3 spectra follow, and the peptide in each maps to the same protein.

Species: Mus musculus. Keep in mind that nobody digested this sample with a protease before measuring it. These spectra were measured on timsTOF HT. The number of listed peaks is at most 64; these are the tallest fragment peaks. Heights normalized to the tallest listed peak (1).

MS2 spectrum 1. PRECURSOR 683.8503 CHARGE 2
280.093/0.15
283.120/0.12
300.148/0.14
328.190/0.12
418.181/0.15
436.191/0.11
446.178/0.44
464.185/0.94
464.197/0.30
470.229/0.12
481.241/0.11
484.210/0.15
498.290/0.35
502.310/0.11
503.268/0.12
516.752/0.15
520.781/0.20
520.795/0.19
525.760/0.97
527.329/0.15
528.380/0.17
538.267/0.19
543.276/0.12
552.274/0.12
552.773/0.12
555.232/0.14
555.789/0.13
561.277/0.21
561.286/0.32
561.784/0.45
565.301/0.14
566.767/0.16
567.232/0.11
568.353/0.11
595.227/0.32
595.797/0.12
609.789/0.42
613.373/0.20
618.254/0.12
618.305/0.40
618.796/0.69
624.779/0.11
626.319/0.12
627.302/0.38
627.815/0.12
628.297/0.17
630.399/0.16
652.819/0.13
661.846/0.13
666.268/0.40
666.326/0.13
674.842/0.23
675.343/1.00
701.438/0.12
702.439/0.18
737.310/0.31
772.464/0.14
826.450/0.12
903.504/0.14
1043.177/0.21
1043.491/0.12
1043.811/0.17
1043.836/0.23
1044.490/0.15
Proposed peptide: (pyro)-QAGSHMAAKGKANL
Certainty: 0.99
Alternative assignments: none close
Peak annotations: 436.191 a5, 446.178 b5-18, 464.185 b5, 516.752 b11-18(2+), 520.781 y10(2+), 525.760 b11(2+), 552.274 b12-18(2+), 552.773 b12-17(2+), 555.789 y11-17(2+), 561.277 b12(2+), 567.232 a6, 595.227 b6, 609.789 b13-17(2+), 613.373 y6-17, 618.305 b13(2+), 630.399 y6, 666.268 b7, 674.842 precursor-18(2+), 675.343 precursor-17(2+), 701.438 y7, 737.310 b8, 772.464 y8, 903.504 y9

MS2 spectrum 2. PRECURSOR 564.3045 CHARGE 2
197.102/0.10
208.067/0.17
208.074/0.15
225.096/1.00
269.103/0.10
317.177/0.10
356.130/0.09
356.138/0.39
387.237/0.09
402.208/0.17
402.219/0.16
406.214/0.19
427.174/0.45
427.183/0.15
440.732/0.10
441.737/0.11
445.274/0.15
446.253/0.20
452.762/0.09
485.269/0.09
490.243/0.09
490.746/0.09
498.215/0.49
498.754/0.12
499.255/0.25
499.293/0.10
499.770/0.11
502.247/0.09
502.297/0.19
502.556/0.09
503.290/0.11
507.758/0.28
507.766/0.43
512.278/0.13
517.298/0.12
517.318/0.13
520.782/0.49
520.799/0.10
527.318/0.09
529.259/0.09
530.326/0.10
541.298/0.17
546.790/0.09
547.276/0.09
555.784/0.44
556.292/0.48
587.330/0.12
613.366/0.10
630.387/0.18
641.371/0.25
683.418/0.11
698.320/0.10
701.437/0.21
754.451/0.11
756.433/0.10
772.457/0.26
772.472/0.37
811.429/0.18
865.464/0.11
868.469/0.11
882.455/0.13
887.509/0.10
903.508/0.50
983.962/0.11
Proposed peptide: SHMAAKGKANL
Certainty: 0.99
Alternative assignments: none close
Peak annotations: 197.102 a2, 225.096 b2, 317.177 y3, 356.138 b3, 402.219 int MAAK, 406.214 b8(2+), 427.174 b4, 441.737 b9(2+), 445.274 y4, 485.269 y5-17, 490.243 b10-17(2+), 490.746 b10-17(2+) M+1, 498.215 b5, 498.754 b10(2+), 502.297 y5, 512.278 y10-17(2+), 520.782 y10(2+), 555.784 precursor-17(2+), 613.366 y6-17, 630.387 y6, 701.437 y7, 772.472 y8, 811.429 b8, 882.455 b9, 903.508 y9

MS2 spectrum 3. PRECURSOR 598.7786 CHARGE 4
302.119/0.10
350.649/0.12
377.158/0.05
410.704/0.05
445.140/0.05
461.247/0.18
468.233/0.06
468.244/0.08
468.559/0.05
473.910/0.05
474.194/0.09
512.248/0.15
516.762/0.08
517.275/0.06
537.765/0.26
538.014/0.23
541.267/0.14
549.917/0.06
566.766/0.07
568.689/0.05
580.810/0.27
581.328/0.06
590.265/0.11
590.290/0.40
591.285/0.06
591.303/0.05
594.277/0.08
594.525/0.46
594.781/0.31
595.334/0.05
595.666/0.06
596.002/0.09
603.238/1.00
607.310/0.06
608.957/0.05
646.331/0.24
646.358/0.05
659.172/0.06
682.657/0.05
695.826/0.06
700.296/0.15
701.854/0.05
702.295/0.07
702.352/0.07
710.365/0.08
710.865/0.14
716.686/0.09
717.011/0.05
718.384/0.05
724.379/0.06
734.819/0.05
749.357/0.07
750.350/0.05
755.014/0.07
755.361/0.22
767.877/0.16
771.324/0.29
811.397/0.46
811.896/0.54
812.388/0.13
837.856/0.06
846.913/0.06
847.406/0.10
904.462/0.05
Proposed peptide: (ac)-SDSRDPASDQMKQWKEQRAS
Certainty: 0.99
Alternative assignments: none close
Peak annotations: 302.119 b5(2+), 350.649 b6(2+), 377.158 b7-18(2+), 461.247 y4, 473.910 y11(3+), 474.194 int DSRD, 512.248 y12(3+), 516.762 y8(2+), 537.765 y18(4+), 538.014 y18(4+) M+1, 541.267 y13(3+), 580.810 y9(2+), 590.290 y5, 594.277 precursor-18(4+), 594.525 precursor-17(4+), 594.781 precursor-17(4+) M+1, 603.238 b5, 646.331 y10(2+), 700.296 b6, 701.854 y11-17(2+), 702.352 y11-17(2+) M+1, 710.365 y11(2+), 716.686 y18(3+), 718.384 y6, 755.014 y19(3+), 767.877 y12(2+), 771.324 b7, 811.397 y13(2+), 811.896 y13(2+) M+1, 837.856 b14(2+), 846.913 y14(2+), 904.462 y7

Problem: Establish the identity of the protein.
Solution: Catalase (Cat, P24270).

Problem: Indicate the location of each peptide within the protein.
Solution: SDSRDPASDQMKQWKEQRAS (2-21), QAGSHMAAKGKANL (514-527), SHMAAKGKANL (517-527).

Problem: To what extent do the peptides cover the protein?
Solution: Coverage = 34/527 residues = 6%.